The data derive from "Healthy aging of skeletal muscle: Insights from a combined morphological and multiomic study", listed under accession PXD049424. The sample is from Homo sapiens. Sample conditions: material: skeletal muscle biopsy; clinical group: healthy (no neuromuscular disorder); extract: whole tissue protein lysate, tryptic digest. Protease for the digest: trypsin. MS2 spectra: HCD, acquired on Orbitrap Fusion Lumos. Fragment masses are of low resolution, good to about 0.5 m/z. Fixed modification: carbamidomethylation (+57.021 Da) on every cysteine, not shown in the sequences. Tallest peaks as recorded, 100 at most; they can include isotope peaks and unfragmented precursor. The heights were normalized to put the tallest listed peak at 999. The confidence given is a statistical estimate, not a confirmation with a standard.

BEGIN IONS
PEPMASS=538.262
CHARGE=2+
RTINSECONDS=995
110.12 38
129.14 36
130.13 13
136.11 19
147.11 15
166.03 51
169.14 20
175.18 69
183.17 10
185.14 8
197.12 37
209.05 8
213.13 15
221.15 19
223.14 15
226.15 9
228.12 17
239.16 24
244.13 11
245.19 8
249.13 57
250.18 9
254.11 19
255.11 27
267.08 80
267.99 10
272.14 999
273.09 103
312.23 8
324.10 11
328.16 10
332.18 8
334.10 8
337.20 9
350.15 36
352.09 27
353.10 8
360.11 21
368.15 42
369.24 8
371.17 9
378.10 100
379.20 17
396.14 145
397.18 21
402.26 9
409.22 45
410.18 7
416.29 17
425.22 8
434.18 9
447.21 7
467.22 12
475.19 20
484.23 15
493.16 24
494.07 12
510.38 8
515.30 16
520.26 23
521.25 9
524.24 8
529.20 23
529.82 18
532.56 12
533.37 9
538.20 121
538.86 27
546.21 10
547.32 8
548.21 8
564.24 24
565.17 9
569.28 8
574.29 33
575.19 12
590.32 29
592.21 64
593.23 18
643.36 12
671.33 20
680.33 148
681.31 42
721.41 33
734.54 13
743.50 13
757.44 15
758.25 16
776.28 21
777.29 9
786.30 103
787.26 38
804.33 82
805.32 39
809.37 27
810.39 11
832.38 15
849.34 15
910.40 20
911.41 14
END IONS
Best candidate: (fo)-HTEPVPDPR - 85%; alternatively something else - 15%
PTMs: formylation on the N-terminus
Molecular formula: C46H70N14O16
Monoisotopic mass: 1074.5094 Da
Explained intensity: 66%
Protein match: Sarcoplasmic/endoplasmic reticulum calcium ATPase 1 (ATP2A1, O14983)
Organism: Homo sapiens
Residues the ladder does not order: P6-D7
Matched peaks:
175.18 y1
272.14 y2
680.33 y6
809.37 y7
166.03 b1
267.08 b2
396.14 b3
493.16 b4
592.21 b5
804.33 b7
255.11 y2-NH3
249.13 b2-H2O
378.10 b3-H2O
475.19 b4-H2O
574.29 b5-H2O
786.30 b7-H2O
239.16 a2
368.15 a3
564.24 a5
529.20 p-H2O++
110.12 imm H
379.20 b3-H2O iso1
397.18 b3 iso1
575.19 b5-H2O iso1
593.23 b5 iso1
681.31 y6 iso1
787.26 b7-H2O iso1
805.32 b7 iso1
810.39 y7 iso1